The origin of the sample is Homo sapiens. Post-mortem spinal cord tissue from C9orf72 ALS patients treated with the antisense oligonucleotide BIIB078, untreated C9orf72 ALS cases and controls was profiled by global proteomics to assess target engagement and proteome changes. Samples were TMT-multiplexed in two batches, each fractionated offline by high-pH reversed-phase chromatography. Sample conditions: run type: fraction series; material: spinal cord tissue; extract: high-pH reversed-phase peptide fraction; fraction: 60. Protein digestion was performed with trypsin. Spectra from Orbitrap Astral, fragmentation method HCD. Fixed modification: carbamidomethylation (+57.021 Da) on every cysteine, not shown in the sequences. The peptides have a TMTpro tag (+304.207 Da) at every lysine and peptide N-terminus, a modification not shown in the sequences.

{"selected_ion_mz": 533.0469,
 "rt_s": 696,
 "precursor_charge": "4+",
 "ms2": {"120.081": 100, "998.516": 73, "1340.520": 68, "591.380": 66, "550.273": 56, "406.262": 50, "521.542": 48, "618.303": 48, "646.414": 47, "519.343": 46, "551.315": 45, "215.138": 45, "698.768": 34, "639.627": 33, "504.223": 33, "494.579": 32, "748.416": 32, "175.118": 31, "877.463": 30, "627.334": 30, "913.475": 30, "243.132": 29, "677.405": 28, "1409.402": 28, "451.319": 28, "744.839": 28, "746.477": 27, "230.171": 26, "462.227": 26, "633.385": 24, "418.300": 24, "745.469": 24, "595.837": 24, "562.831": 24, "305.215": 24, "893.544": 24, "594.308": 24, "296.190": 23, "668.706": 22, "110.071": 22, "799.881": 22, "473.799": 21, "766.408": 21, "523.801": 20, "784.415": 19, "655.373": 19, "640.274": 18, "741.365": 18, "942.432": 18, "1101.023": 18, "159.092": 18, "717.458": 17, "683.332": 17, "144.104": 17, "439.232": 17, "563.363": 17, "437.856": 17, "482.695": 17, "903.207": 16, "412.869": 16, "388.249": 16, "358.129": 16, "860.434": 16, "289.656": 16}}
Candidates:
* TLNDELEIIEGM(+15.99)K (prob. 99%)
Monoisotopic mass: 2128.1583 Da
Mass error: +0.1 ppm
Matched intensity: 20%
Bond coverage: 8 of 12
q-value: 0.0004
From protein: 60 kDa heat shock protein, mitochondrial (HSPD1, P10809)
Protein positions: 206-218
Taxon: Homo sapiens
Neutral mass: 2128.158 Da
Fragment ions:
* 591.380 = y3-CH4SO
* 406.262 = b1
* 519.343 = b2
* 748.416 = b4
* 877.463 = b5
* 451.319 = y1
* 633.385 = b3
* 305.215 = tag ion
* 766.408 = y4-H2O
* 784.415 = y4
* 655.373 = y3
* 860.434 = b5-NH3